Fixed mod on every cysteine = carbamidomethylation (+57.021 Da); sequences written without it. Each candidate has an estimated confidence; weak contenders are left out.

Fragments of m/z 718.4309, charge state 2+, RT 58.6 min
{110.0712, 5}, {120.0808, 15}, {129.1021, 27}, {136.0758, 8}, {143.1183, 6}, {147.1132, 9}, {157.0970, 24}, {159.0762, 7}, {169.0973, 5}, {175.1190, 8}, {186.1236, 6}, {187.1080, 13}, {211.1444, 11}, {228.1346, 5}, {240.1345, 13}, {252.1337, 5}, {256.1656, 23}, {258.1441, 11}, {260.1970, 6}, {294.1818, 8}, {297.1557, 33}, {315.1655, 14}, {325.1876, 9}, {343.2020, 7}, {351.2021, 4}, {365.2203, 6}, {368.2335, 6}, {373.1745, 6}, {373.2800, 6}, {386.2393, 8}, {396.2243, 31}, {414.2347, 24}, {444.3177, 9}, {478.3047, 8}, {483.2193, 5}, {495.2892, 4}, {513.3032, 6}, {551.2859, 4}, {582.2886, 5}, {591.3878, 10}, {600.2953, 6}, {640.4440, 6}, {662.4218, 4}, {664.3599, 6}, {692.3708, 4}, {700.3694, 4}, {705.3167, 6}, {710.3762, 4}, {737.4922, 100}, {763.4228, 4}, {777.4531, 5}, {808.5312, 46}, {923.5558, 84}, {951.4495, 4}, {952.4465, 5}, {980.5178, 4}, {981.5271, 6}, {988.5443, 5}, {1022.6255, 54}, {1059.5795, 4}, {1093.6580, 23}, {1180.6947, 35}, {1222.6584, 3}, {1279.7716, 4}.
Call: GVVSAVDAPPVALLK, probability 0.99
Monoisotopic mass: 1434.8446 Da
Precursor error: +1.8 ppm
Matched intensity: 74%
Bonds covered: 12 of 14
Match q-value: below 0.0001
Observed mass: 1434.847 Da
Assigned peaks: 129.1021 -> a(2), 147.1132 -> y(1), 157.0970 -> b(2), 159.0762 -> int SA, 169.0973 -> int AP, 187.1080 -> int VS, 240.1345 -> int VSA-H2O, 256.1656 -> b(3), 258.1441 -> int VSA, 260.1970 -> y(2), 294.1818 -> int PPV, 325.1876 -> b(4)-H2O, 365.2203 -> int APPV, 373.1745 -> int SAVD, 373.2800 -> y(3), 386.2393 -> a(5), 396.2243 -> b(5)-H2O, 414.2347 -> b(5), 444.3177 -> y(4), 478.3047 -> int PPVAL, 495.2892 -> b(6)-H2O, 513.3032 -> b(6), 591.3878 -> int PPVALL, 640.4440 -> y(6), 737.4922 -> y(7), 808.5312 -> y(8), 923.5558 -> y(9), 1022.6255 -> y(10), 1093.6580 -> y(11), 1180.6947 -> y(12), 1279.7716 -> y(13)

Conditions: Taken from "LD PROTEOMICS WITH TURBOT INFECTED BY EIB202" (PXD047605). The sample analysed here came from Scophthalmus maximus. Sample conditions: material: liver lipid droplets; time: 48 hours post-injection; treatment: PBS injection (control). The protein sample was treated with trypsin for digestion. Precursors were fragmented using HCD; instrument: Q Exactive HF.